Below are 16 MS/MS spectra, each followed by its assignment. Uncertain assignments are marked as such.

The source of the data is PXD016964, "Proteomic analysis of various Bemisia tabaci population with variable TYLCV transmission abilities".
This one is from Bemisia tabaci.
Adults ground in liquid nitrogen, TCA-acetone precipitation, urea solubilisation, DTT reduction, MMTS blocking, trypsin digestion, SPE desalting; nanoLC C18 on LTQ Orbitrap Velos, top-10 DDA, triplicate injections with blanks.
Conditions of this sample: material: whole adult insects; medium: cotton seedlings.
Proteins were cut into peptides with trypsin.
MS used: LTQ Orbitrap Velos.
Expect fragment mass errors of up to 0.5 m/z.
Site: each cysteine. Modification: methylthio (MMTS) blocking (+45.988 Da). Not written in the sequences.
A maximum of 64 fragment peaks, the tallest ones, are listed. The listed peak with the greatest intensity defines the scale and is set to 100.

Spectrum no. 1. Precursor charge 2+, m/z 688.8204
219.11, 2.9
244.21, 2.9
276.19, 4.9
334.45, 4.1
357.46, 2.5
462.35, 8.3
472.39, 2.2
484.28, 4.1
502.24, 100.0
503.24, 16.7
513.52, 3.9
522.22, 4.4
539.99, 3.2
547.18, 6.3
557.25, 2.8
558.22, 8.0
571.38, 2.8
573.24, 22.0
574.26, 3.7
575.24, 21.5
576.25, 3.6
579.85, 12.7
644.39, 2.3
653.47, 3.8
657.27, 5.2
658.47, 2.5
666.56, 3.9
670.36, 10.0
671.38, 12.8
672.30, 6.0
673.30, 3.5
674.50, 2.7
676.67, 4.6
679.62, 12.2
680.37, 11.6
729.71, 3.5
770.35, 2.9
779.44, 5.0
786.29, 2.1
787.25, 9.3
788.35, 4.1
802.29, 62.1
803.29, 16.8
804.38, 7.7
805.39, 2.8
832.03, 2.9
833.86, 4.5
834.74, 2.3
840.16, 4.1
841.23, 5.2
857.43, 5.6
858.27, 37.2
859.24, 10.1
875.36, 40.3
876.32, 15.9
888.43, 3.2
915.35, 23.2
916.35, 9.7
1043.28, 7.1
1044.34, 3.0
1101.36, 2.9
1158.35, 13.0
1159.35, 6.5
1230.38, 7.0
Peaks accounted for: no ion series assigned
Top candidate: no peptide assigned
Observed mass: 1375.626 Da

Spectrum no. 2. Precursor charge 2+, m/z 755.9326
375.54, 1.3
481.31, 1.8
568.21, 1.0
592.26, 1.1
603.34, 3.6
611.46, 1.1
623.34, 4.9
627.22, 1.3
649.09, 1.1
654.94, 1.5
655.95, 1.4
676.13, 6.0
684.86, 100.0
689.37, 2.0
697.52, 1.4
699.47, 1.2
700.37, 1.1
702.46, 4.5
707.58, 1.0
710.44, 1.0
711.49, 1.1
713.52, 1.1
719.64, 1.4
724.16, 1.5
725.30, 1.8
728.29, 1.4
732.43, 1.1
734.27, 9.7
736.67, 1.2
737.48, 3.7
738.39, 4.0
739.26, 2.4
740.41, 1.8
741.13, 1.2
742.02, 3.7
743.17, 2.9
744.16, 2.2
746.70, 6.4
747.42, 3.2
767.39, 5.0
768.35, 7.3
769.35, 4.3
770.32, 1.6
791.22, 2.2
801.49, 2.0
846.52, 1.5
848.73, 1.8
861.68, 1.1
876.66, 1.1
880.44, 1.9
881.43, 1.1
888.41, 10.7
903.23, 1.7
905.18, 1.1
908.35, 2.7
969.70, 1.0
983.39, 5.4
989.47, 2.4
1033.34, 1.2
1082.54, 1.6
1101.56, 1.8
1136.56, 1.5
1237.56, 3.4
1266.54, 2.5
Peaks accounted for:
888.41: y7
623.34: b6
1237.56: b11
734.27: b7-H2O
Top candidate: SDLIPPEKQKTVR (25%)
Observed mass: 1509.851 Da

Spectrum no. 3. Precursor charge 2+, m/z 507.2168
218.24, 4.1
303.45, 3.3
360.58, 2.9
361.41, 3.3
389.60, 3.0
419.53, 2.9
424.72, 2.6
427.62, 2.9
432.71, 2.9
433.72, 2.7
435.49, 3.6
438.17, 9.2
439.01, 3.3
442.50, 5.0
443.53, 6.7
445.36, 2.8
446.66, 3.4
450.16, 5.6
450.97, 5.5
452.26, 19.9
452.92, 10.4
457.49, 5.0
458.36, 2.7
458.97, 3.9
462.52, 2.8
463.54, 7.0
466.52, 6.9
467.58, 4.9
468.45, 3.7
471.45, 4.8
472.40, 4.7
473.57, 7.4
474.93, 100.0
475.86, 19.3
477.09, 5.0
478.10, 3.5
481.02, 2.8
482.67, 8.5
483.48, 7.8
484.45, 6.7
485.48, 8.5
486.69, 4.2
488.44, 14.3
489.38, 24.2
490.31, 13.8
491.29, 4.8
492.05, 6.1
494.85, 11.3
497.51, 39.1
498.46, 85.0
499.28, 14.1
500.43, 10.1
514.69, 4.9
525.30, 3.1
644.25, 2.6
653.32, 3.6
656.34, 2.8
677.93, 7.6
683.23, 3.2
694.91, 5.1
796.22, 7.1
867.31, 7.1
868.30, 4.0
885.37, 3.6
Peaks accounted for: no ion series assigned
Top candidate: no confident match
Observed mass: 1012.419 Da

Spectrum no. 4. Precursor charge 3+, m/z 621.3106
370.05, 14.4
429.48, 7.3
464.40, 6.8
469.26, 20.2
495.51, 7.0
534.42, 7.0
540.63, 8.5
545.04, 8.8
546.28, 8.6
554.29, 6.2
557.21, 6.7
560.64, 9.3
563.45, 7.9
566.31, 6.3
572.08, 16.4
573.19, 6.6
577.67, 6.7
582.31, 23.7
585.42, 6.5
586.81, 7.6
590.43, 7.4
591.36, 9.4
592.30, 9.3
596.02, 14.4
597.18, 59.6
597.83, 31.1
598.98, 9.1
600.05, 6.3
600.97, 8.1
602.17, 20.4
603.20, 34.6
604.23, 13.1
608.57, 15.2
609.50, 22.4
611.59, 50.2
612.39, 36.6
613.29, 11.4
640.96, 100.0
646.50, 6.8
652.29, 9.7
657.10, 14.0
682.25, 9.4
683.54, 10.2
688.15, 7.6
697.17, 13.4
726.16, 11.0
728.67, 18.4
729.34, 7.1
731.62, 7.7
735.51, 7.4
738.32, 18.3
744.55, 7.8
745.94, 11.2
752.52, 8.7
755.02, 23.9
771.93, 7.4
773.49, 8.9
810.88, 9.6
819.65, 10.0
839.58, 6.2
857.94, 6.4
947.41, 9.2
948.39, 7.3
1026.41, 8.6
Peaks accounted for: no ion series assigned
Top candidate: none found
Observed mass: 1860.910 Da

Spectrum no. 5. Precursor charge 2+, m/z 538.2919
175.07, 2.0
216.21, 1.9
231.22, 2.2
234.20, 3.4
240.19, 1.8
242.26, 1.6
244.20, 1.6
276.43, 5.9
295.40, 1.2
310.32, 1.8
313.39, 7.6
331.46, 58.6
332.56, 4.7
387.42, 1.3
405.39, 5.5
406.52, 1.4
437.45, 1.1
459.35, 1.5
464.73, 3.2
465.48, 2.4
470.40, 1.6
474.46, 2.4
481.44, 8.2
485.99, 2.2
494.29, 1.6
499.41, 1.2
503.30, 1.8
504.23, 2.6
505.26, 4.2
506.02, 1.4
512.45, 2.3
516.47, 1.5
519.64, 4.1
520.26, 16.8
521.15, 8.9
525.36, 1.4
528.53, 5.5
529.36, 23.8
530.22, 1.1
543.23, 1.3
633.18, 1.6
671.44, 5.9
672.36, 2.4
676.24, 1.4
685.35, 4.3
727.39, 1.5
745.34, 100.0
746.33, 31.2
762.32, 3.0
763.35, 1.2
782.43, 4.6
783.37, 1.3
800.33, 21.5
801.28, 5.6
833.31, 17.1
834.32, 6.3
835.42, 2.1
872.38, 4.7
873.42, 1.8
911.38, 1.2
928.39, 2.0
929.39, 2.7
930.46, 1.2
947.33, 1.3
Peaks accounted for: no ion series assigned
Top candidate: unknown
Observed mass: 1074.569 Da

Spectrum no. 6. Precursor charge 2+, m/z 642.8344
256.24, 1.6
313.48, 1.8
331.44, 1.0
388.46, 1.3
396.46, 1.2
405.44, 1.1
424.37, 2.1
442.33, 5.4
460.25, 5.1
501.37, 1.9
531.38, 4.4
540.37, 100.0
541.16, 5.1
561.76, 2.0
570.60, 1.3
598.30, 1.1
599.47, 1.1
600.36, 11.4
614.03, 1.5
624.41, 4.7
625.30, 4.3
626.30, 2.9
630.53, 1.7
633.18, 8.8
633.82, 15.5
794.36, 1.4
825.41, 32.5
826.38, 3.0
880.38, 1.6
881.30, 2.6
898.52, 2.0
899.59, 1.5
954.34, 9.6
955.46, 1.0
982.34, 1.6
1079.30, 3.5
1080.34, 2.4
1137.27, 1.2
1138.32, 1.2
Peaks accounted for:
825.41: y7
954.34: y8
460.25: b5
561.76: y10-H2O++
442.33: b5-H2O
633.82: p-H2O++
826.38: y7 13C
955.46: y8 13C
Top candidate: SGSVEPPLIEEK (80%)
Observed mass: 1283.654 Da

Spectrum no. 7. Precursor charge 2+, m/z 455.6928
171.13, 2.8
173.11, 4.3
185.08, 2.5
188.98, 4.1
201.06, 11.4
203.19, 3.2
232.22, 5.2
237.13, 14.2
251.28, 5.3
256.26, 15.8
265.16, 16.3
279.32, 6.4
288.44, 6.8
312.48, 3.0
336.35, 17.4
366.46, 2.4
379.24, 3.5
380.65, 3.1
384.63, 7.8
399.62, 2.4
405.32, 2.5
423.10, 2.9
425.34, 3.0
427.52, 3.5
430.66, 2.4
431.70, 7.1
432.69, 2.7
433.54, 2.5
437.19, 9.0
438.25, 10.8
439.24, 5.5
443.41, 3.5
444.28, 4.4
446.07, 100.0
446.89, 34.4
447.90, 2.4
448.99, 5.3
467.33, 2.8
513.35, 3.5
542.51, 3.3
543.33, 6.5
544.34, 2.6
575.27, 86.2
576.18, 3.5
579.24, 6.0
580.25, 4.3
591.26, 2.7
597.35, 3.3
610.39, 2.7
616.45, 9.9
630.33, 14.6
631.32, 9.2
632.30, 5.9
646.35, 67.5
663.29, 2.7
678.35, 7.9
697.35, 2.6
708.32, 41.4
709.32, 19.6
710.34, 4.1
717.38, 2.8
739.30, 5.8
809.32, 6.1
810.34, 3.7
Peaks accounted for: no ion series assigned
Top candidate: unassigned
Observed mass: 909.371 Da

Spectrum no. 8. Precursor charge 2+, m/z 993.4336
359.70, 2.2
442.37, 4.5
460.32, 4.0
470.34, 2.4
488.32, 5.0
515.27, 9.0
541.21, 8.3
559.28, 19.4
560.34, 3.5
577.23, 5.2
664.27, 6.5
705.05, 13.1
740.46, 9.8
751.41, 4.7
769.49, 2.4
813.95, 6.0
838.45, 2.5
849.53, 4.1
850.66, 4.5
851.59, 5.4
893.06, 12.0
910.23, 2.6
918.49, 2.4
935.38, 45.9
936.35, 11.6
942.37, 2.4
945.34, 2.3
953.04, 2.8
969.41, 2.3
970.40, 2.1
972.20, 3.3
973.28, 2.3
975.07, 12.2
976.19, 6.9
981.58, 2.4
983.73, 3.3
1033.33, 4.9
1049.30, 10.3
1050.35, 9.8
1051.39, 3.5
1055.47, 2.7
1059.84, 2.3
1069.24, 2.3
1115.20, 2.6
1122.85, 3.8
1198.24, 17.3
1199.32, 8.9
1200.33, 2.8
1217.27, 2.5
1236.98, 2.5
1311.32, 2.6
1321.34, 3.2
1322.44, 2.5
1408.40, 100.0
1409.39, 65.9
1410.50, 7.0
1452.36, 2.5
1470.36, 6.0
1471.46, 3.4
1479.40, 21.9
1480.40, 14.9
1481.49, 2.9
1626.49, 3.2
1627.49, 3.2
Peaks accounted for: no ion series assigned
Top candidate: no confident match
Observed mass: 1984.853 Da

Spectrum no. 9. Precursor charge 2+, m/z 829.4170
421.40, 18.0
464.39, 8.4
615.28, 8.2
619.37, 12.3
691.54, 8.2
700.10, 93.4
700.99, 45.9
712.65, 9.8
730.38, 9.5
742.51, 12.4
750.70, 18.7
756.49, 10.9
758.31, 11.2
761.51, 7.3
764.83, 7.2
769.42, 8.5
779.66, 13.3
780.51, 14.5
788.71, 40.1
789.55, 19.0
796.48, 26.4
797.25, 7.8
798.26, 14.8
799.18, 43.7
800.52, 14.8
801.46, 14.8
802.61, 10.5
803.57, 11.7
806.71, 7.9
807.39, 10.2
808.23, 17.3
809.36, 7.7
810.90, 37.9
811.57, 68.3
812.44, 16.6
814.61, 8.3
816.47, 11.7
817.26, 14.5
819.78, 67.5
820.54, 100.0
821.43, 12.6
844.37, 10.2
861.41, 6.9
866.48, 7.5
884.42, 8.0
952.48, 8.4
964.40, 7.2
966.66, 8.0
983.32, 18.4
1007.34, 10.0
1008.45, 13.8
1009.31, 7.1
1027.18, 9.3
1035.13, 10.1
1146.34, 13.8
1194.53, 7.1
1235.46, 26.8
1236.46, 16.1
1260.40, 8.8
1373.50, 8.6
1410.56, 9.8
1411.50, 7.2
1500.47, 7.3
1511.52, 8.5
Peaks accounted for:
983.32: y8
1146.34: y9
1260.40: y10
1373.50: y11
1194.53: b10
1410.56: b12
1511.52: b13
756.49: b13++ or y13-H2O++
820.54: p-H2O++
1411.50: b12 13C
Top candidate: KGVLNYYLNESETK (70%)
Observed mass: 1656.819 Da

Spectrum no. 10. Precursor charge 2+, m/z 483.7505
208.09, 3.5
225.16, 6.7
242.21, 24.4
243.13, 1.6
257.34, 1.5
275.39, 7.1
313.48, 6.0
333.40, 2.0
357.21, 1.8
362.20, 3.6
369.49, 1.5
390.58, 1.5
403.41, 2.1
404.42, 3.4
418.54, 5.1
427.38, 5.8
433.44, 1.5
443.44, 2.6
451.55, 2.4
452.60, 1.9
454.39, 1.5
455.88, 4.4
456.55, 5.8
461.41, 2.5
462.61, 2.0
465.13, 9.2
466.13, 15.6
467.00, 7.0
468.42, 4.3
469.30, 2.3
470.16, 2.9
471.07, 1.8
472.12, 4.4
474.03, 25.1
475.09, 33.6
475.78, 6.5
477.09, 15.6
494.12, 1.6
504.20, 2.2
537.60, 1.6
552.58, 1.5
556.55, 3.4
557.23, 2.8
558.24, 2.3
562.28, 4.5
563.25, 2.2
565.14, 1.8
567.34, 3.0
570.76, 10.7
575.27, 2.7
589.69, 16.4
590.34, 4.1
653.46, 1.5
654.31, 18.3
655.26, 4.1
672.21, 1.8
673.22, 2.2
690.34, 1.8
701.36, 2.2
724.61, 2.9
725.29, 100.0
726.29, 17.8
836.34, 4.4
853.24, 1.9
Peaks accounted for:
567.34: y5
654.31: y6
725.29: y7
242.21: b2
836.34: y8-NH3
225.16: b2-NH3
475.09: p-H2O++
655.26: y6 13C
726.29: y7 13C
Top candidate: LQASYAGEK (85%)
Formula: C42H67N11O15; Calculated mass: 965.4818 Da; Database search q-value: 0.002; Species: Bemisia tabaci; Observed mass: 965.486 Da

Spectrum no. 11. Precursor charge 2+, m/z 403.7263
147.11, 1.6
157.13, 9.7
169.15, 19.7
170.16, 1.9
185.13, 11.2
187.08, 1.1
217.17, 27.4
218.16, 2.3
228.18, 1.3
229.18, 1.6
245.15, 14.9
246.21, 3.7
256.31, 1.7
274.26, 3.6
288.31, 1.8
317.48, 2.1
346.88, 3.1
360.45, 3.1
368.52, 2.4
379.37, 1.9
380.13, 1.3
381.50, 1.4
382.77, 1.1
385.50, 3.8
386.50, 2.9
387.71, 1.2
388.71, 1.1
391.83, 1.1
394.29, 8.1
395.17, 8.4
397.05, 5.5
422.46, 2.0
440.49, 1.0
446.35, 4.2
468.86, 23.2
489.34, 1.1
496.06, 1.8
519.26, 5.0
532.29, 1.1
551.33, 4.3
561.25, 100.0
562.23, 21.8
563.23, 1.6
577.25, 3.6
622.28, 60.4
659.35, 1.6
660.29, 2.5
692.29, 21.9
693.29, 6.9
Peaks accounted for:
551.33: y4
622.28: y5
185.13: b2
660.29: b6
157.13: a2
Top candidate: ALAEFQK (45%) / IAAM[+15.9949]EKK (35%)
More than one peptide fits the precursor and some of the fragments.
Observed mass: 805.438 Da

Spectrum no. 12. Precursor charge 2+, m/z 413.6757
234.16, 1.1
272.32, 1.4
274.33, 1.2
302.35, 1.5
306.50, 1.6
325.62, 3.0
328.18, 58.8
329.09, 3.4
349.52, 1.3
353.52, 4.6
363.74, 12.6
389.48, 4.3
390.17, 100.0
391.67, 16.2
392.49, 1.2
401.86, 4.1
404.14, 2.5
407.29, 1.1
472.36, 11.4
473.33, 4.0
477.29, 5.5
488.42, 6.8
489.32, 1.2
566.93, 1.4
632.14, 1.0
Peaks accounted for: no ion series assigned
Top candidate: unidentified
Observed mass: 825.337 Da

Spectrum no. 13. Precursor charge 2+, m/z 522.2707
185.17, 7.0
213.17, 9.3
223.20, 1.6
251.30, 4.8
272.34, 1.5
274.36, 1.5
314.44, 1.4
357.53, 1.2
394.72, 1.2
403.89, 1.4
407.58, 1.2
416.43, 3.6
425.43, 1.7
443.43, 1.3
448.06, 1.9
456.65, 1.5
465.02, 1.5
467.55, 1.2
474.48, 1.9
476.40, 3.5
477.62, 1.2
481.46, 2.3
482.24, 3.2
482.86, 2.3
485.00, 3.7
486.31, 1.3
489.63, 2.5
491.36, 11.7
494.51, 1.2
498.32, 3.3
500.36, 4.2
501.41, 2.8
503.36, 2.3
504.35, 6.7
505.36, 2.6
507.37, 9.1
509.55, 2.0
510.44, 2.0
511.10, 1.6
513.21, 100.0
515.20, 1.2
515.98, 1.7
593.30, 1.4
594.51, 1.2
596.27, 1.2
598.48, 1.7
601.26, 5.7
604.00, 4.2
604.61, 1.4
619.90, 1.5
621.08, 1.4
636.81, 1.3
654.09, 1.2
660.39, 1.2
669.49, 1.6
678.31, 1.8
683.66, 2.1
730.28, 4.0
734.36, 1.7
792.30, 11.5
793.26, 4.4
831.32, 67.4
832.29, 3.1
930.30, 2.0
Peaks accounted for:
601.26: y4
730.28: y5
831.32: y6
416.43: y6++
930.30: y7
213.17: b2
185.17: a2
513.21: p-H2O++
832.29: y6 13C
Top candidate: IVTEYQYK (25%)
Observed mass: 1042.527 Da

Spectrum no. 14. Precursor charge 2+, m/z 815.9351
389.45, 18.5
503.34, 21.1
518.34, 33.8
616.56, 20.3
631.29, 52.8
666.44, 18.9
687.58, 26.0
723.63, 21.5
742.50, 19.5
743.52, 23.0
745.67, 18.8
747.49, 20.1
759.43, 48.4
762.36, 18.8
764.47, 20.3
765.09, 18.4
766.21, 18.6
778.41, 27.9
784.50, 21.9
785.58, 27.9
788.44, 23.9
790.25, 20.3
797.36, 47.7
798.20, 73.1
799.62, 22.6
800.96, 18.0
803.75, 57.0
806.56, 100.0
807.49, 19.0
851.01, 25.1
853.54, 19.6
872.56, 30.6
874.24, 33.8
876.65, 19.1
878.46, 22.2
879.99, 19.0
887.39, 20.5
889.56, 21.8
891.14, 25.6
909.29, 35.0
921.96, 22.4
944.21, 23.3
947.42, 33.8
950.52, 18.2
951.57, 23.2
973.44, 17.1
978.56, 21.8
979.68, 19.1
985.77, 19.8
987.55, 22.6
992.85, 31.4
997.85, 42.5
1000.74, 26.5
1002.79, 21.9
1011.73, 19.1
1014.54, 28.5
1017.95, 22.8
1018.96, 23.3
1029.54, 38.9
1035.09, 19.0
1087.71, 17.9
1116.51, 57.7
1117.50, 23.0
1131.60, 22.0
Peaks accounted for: no ion series assigned
Top candidate: no confident match
Observed mass: 1629.856 Da

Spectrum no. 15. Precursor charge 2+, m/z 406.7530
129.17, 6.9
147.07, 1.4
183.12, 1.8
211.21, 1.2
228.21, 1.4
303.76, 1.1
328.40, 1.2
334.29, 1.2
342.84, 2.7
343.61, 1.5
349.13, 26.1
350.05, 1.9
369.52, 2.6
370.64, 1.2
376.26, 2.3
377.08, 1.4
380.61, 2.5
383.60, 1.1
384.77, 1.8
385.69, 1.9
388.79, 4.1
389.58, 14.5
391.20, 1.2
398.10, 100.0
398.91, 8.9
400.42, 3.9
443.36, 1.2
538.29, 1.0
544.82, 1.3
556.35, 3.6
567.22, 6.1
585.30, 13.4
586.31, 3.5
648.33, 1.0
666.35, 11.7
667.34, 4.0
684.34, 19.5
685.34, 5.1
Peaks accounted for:
585.30: y5
684.34: y6
342.84: y6++
666.35: b6
129.17: y1-H2O
567.22: y5-H2O
398.10: p-H2O++
586.31: y5 13C
685.34: y6 13C
Top candidate: KVTTVHK (55%)
Observed mass: 811.491 Da

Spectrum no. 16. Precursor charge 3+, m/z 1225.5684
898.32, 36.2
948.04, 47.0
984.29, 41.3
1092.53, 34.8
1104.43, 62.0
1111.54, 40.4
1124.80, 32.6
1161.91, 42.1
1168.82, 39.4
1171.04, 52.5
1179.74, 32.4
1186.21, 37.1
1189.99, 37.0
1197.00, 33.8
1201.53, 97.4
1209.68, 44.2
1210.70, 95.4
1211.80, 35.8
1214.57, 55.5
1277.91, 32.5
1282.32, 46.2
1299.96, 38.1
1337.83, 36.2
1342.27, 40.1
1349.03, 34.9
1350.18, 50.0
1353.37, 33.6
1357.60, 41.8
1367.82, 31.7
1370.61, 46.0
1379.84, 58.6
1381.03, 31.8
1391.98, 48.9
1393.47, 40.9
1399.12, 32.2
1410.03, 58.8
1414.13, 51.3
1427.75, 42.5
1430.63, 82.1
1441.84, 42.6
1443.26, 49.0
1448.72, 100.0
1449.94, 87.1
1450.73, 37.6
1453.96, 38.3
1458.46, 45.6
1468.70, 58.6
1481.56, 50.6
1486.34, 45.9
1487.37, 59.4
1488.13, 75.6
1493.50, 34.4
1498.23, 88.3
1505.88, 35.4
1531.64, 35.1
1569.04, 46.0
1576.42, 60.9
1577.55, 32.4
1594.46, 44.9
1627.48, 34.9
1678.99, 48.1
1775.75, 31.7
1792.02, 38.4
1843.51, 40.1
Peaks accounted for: no ion series assigned
Top candidate: no reliable match
Observed mass: 3673.683 Da